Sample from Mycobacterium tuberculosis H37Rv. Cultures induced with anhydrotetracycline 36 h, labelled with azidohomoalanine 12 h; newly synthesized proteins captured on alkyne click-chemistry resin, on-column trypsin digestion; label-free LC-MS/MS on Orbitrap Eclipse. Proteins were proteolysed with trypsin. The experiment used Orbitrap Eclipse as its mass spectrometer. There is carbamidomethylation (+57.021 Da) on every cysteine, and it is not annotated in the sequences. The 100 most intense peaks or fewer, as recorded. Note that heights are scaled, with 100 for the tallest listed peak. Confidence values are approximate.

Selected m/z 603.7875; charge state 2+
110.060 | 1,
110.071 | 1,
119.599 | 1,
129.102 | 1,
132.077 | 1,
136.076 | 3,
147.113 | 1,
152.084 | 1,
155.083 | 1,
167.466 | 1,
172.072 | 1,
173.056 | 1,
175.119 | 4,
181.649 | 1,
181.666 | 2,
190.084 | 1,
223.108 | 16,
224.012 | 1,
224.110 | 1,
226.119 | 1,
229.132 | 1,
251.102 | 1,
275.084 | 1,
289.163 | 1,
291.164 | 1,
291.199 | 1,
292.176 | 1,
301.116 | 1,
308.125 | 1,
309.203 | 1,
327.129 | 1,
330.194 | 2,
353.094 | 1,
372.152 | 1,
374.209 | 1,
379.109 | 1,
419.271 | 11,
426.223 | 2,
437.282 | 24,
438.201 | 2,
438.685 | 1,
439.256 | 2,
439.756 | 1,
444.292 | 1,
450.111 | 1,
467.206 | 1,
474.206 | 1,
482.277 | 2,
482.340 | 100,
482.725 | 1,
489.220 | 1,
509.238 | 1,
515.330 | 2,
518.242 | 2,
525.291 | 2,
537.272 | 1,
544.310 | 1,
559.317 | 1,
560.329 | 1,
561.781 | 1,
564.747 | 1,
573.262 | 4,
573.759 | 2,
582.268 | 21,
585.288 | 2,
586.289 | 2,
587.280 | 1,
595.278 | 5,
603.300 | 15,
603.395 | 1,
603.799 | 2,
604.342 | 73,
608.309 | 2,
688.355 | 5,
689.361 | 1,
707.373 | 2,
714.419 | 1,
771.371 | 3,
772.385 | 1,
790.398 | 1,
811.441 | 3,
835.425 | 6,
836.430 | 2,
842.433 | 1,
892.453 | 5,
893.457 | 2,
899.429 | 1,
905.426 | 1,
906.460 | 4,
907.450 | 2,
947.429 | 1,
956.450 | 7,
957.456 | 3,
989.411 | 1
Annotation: 110.071 is imm H; 136.076 is imm Y; 173.056 is b2; 175.119 is y1; 289.163 is y2; 301.116 is b3; 372.152 is b4; 426.223 is y3; 525.291 is y4; 595.278 is prec-NH3++; 688.355 is y5; 689.361 is y5 M+1; 835.425 is y6; 836.430 is y6 M+1; 906.460 is y7
Best hit: DGQAFYVHNR
Estimated probability: 90%
Calculated mass: 1205.5578 Da
Intensity explained: 10%
Cleavages seen: 8 of 9
Protein match: Transcription-repair-coupling factor (mfd, P9WMQ5)
Taxon: Mycobacterium tuberculosis
Neutral mass: 1205.560 Da
Looks chimeric with: SYGGAYAVM[+15.9949]GSK (2+), giving 147.113 is y1; 251.102 is b2; 308.125 is b3; 438.201 is y4; 537.272 is y5; 608.309 is y6; 771.371 is y7; 899.429 is y9; 956.450 is y10